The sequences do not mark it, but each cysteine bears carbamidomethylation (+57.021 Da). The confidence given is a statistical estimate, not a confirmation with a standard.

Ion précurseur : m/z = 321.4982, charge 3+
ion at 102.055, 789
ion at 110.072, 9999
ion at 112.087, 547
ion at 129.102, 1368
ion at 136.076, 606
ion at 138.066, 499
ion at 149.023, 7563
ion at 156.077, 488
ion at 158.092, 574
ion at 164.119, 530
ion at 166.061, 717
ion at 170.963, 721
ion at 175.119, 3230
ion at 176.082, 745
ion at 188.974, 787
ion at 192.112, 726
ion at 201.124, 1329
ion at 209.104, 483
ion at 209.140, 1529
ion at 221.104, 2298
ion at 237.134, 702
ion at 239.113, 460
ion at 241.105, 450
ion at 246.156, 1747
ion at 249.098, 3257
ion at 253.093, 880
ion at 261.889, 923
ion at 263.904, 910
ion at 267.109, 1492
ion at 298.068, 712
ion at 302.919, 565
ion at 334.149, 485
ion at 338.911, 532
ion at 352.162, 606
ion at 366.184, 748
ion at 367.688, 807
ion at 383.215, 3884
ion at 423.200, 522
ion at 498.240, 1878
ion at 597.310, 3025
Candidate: VEHVDHAR
Estimated probability: 0.99
Other candidates: nothing close
Formula: C40H63N15O13 | Precursor error: -0.2 ppm | Matched intensity: 64% | Bond coverage: 6 of 7 | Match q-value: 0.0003 | Stretches of unproven order: V1-E2
Fragment ions: [(102.055, "immonium E"), (110.072, "immonium H"), (112.087, "immonium R-NH3"), (158.092, "y1-NH3"), (175.119, "y1"), (192.112, "y3²⁺"), (201.124, "a2"), (209.104, "internal-HA"), (209.140, "internal-HV-CO"), (237.134, "internal-HV"), (239.113, "internal-EH-CO"), (246.156, "y2"), (249.098, "internal-EH-H2O"), (253.093, "internal-DH"), (267.109, "internal-EH"), (352.162, "internal-HVD"), (367.688, "y6²⁺"), (383.215, "y3"), (423.200, "y7-H2O²⁺"), (498.240, "y4"), (597.310, "y5")]

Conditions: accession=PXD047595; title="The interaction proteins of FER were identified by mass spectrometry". Sample species: Arabidopsis thaliana. Recorded for this sample: genotype: FER-GFP transgenic; treatment: FER-GFP pull-down. For digestion, trypsin was used. Instrument: Q Exactive Plus (fragmentation by HCD).